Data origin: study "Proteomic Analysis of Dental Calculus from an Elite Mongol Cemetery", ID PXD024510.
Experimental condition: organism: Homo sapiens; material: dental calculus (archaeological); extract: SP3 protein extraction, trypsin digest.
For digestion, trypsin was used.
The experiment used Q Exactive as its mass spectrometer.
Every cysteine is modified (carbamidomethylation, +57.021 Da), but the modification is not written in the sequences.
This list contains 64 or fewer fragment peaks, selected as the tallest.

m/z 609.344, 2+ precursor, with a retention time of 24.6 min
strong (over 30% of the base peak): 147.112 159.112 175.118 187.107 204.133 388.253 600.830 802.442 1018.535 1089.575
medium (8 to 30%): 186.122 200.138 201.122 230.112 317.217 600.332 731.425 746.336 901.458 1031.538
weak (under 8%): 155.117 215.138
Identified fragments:
147.112,y1 +K
204.133,y2 +G
317.217,y3 +L
388.253,y4 +A
731.425,y7 +TLQ[Deamidated]
1018.535,y10 +SEA
1089.575,y11 +A
200.138,b2 +KA
901.458,b9
186.122,y2-H2O
187.107,y2-NH3
600.332,precursor-H2O(2+)
215.138,internal TL
600.830,precursor-H2O(2+) iso1
Top hit: KASEATLQ[Deamidated]ALGK, 0.95
Observed mass: 1216.673 Da; Residues whose order the peaks leave open: S3-A5, T6-Q8